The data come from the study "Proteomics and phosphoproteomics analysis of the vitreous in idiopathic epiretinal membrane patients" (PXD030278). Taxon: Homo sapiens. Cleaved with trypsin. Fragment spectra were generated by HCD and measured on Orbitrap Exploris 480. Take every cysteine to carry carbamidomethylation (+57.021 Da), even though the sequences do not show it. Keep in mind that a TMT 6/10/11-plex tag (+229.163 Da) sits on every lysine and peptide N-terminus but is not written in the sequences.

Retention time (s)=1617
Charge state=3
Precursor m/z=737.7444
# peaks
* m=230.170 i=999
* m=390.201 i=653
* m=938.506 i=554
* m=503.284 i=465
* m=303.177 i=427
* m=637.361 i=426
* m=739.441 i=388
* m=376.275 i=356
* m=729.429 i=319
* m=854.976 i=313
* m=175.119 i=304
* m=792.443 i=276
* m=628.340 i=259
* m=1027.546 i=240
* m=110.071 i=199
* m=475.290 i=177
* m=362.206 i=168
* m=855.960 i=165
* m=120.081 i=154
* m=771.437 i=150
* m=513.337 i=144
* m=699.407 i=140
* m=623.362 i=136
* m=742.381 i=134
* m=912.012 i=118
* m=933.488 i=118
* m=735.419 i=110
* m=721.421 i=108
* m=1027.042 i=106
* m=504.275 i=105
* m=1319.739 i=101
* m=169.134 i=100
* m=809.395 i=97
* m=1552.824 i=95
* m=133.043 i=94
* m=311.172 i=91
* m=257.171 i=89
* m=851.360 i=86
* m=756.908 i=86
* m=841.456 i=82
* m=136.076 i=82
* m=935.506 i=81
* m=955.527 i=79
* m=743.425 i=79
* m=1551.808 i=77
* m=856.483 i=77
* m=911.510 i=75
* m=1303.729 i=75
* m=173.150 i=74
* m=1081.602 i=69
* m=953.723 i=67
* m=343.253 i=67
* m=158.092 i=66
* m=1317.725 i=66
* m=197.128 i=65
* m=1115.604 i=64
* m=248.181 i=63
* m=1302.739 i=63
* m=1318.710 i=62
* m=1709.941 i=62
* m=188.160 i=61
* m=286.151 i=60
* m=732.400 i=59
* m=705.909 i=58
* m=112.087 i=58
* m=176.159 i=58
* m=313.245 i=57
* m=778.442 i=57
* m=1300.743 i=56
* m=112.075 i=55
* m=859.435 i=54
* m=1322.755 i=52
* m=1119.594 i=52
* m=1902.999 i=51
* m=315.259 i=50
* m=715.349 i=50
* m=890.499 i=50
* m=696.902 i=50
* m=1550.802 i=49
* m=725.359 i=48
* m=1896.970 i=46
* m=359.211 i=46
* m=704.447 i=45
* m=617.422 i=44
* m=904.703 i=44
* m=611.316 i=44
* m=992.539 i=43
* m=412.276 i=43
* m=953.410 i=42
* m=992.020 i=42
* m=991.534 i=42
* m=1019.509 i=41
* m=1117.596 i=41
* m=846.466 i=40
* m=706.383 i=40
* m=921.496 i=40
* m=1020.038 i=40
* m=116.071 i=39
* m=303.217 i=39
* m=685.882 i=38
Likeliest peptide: CLPVCGKPVNPVEQR - secure
Mods: only the fixed ones
Monoisotopic mass: 2210.2070 Da
Explained intensity: 54%
Bonds covered: 11 of 14
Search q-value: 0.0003
From protein: Complement C1r subcomponent (C1R, P00736)
Protein's organism: Homo sapiens
Residues the ladder does not order: P3-V4, G6-K7, P11-V12
Ion assignments: tag ion 230.170; b(1) 390.201; y(8) 938.506; b(2) 503.284; y(2) 303.177; b(7)²⁺ 637.361; y(13)²⁺ 854.976; y(1) 175.119; b(10)²⁺ 792.443; y(5) 628.340; a(2) 475.290; a(1) 362.206; internal PVCGK 771.437; b(4) 699.407; y(6) 742.381; y(14)²⁺ isotope 912.012; b(9)²⁺ 735.419; internal PV-CO 169.134; immonium C(cam) 133.043; internal PVN 311.172; y(11)²⁺ 756.908; y(7) 841.456; y(14)²⁺ 911.510; y(1)-NH3 158.092; internal PV 197.128; y(2)-NH3 286.151; immonium R-NH3 112.087; b(5) 859.435; b(12)²⁺ 890.499; y(6)-NH3 725.359; y(5)-NH3 611.316; y(13)-NH3²⁺ 846.466; b(8)²⁺ 685.882